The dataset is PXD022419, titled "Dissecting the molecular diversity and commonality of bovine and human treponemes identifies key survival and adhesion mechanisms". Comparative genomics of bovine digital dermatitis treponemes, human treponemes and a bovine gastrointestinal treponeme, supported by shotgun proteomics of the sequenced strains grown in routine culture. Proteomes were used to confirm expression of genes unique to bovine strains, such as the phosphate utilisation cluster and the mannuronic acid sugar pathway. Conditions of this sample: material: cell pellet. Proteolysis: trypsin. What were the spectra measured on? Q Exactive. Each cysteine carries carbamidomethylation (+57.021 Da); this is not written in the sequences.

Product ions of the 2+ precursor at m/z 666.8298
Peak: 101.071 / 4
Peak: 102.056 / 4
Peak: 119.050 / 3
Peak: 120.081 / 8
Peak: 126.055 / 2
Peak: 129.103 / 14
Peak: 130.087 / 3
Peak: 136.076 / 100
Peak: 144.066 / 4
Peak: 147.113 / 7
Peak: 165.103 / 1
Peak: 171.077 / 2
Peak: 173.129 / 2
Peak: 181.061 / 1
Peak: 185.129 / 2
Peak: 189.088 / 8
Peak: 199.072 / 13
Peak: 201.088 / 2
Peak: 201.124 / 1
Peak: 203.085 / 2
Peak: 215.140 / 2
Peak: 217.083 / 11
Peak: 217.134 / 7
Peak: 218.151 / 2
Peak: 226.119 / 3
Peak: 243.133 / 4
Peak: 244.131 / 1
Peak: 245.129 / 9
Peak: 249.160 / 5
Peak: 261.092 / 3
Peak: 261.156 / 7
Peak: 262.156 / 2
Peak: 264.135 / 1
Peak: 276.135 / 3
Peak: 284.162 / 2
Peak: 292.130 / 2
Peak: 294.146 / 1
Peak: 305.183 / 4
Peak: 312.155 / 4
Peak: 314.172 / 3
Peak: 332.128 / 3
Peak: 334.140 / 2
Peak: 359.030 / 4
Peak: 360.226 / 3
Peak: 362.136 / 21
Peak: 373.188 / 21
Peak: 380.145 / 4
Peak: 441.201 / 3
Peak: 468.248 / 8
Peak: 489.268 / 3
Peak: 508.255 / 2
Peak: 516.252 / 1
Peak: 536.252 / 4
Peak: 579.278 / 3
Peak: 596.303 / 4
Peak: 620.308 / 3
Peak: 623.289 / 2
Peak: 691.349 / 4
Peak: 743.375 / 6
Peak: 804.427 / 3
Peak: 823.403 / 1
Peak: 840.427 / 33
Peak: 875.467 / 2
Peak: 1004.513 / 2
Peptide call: DTYIPFQYSAK 99%
Modifications: none | Chemical formula: C63H89N13O19 | Precursor error: +4.0 ppm | Intensity explained: 75% | Backbone bonds with an ion: 9 of 10 | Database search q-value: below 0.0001
Interpreted peaks: 136.076 is immonium Y, 840.427 is y7, 362.136 is b3-H2O, 373.188 is internal PFQ, 129.103 is y1-H2O, 199.072 is b2-H2O, 217.083 is b2, 245.129 is internal PF, 468.248 is y4, 120.081 is immonium F, 189.088 is a2, 147.113 is y1, 217.134 is internal PF-CO, 743.375 is y6, 101.071 is immonium Q, 596.303 is y5, 380.145 is b3, 536.252 is internal PFQY, 305.183 is y3, 579.278 is y5-NH3, 130.087 is y1-NH3, 276.135 is internal FQ, 623.289 is internal PFQYS, 292.130 is internal QY, 218.151 is y2, 201.124 is y2-NH3, 264.135 is internal QY-CO, 823.403 is y7-NH3